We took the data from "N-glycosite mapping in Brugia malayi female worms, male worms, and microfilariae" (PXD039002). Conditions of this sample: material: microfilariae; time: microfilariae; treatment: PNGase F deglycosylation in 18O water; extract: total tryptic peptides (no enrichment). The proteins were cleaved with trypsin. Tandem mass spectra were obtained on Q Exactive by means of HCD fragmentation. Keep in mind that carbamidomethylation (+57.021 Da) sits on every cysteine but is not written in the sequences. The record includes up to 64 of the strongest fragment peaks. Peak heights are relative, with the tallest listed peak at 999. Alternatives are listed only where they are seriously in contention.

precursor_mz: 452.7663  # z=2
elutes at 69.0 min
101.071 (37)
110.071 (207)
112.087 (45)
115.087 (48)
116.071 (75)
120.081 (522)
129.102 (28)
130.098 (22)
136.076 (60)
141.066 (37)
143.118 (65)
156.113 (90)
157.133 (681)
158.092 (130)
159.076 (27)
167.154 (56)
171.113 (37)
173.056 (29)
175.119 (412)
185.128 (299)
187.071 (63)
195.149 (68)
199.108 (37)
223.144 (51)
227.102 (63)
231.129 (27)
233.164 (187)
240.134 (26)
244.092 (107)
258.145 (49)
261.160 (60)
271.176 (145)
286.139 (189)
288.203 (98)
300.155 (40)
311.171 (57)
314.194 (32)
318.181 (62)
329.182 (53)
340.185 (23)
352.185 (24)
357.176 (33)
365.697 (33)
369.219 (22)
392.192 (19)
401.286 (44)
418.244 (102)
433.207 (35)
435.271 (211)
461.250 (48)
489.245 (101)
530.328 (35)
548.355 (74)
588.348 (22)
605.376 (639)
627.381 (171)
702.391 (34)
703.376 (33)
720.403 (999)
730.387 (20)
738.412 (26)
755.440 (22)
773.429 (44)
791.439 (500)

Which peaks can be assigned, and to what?
y6 at 720.403; a2 at 157.133; y5 at 605.376; imm F at 120.081; y7 at 791.439; y1 at 175.119; b2 at 185.128; y3 at 435.271; int. DGL at 286.139; int. LF-CO at 233.164; y2-NH3 at 271.176; y1-NH3 at 158.092; int. ADG at 244.092; y3-NH3 at 418.244; y2 at 288.203; y4 at 548.355; int. GL-CO at 143.118; int. AD at 187.071; int. GLF at 318.181; int. LF at 261.160; a4 at 329.182; imm R-NH3 at 112.087; y7-H2O at 773.429; b3 at 300.155; int. GL at 171.113; int. DGLF at 433.207; y6-H2O at 702.391; b4 at 357.176; y6-NH3 at 703.376; int. DG at 173.056; int. AD-CO at 159.076; y5-NH3 at 588.348

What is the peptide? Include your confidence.
LADGLFLR
Assignment confidence: 99%
Other candidates: nothing close

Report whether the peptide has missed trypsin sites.
No site was missed.